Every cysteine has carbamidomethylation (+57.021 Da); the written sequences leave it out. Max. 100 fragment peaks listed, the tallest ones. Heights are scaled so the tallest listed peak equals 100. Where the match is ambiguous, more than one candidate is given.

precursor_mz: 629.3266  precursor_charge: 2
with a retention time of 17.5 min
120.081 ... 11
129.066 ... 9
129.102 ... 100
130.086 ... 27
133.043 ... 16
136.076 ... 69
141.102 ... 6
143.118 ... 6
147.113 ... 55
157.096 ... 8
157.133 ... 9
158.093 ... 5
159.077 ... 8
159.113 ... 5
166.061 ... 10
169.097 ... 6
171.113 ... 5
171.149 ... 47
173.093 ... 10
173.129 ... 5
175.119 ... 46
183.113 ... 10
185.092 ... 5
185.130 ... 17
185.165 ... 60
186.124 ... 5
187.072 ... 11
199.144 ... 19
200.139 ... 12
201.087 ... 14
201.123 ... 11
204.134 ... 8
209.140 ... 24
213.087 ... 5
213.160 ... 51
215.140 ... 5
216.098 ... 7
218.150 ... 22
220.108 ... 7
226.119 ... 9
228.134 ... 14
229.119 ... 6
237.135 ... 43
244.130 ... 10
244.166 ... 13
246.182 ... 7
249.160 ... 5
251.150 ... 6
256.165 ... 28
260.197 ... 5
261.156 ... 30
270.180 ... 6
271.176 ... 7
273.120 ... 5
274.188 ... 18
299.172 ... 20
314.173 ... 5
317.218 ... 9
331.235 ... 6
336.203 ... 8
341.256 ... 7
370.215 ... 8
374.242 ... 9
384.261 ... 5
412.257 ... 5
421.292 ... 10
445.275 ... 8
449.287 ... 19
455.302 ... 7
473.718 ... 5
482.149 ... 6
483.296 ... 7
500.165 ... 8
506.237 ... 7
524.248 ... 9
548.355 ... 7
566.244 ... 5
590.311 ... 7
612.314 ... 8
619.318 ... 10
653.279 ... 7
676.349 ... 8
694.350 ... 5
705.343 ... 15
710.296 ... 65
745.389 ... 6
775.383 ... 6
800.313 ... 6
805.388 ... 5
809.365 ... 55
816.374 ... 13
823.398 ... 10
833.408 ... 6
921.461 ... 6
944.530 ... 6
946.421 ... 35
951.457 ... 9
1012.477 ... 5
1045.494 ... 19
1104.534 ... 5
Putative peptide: VIVHVGSCCVK
Probability: 0.99
Modified residues: only the fixed ones
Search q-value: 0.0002
Order not shown by the fragments: V1-I2
Marked peaks:
| m/z | ion |
|---|---|
| 129.102 | y1-H2O |
| 130.086 | y1-NH3 |
| 133.043 | Imm-C(cam) |
| 147.113 | y1 |
| 185.165 | a2 |
| 213.160 | b2 |
| 226.119 | int(VGS-H2O) |
| 244.130 | int(VGS) |
| 246.182 | y2 |
| 336.203 | int(VHV) |
| 421.292 | a4 |
| 449.287 | b4 |
| 473.718 | y8^2 |
| 548.355 | b5 |
| 566.244 | y4 |
| 653.279 | y5 |
| 710.296 | y6 |
| 809.365 | y7 |
| 946.421 | y8 |
| 1012.477 | b9 |
| 1045.494 | y9 |

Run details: Cleavage enzyme: trypsin. Measured on Q Exactive HF (HCD).